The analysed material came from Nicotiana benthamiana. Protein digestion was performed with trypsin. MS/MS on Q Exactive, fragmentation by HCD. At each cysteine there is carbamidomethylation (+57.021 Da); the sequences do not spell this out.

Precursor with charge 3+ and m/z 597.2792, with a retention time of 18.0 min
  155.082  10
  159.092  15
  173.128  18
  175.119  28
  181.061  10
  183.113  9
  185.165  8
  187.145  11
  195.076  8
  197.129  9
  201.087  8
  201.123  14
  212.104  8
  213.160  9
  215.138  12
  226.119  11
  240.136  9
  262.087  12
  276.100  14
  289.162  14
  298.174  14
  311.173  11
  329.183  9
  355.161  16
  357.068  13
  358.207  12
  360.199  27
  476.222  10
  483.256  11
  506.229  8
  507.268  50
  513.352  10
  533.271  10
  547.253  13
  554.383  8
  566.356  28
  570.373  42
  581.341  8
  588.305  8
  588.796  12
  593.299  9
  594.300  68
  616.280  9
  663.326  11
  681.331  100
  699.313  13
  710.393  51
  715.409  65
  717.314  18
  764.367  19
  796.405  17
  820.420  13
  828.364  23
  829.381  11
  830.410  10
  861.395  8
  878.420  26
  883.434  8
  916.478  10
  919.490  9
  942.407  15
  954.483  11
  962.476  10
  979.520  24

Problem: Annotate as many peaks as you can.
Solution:
173.128  a2
175.119  y1
183.113  b2-H2O
187.145  int(TL-CO)
197.129  int(TL-H2O)
201.123  b2
215.138  int(TL)
262.087  int(NM(ox))
276.100  int(QM(ox))
289.162  y2
311.173  b3-H2O
329.183  b3
360.199  y3
476.222  b4
483.256  b5-CH4SO
507.268  y4
547.253  b5
594.300  y5
616.280  b6-H2O
663.326  y6-H2O
681.331  y6
717.314  b7-H2O
764.367  y7-CH4SO
828.364  y7
830.410  b8-H2O
942.407  y8
962.476  b9

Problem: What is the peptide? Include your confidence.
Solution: {"VTQM(ox)ASTLNM(ox)SSFANR": "99%"}

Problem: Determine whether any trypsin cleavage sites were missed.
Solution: Zero.

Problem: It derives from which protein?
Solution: Syntaxin-51-like (LOC104234766, A0A1U7XJR0, Nicotiana sylvestris), residues 92 to 107 (shared; other genes: 2).

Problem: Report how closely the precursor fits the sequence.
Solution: The computed m/z is 597.2784; the error is therefore +1.3 ppm.

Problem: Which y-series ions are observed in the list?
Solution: y1, y2, y3, y4, y5, y6, y7 and y8.